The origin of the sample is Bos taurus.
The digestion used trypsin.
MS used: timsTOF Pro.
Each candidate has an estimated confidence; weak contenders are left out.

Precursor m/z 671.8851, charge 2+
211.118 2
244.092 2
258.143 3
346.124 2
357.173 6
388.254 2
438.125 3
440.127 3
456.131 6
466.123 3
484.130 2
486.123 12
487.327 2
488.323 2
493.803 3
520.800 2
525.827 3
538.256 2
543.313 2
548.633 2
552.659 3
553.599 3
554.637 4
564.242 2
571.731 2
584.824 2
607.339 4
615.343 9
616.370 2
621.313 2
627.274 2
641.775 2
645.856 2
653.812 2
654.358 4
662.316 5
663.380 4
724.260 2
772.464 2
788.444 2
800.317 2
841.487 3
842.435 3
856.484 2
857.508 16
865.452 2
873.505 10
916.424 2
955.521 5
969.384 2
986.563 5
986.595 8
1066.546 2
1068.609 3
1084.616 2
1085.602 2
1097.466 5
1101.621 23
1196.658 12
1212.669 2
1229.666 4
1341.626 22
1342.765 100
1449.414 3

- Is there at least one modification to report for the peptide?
  No, none.

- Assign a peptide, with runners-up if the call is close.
  1) LQDLTLRDLQK 99%

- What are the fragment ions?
  1342.77 (parent) | 1101.62 (y9) | 1196.66 (b10) | 873.51 (y7) | 615.34 (y10(2+)) | 986.60 (y8) | 357.17 (b3) | 955.52 (b8) | 1229.67 (y10) | 663.38 (parent-NH3(2+)) | 258.14 (y2-NH3) | 493.80 (y8(2+)) | 1068.61 (b9) | 388.25 (y3) | 856.48 (y7-NH3) | 772.46 (y6) | 1212.67 (y10-NH3)

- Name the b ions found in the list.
  b3, b8, b9 and b10.

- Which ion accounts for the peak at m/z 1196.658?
  Peak at m/z 1196.658, assigned b10: the first 10 residues (LQDLTLRDLQ), charge 1+.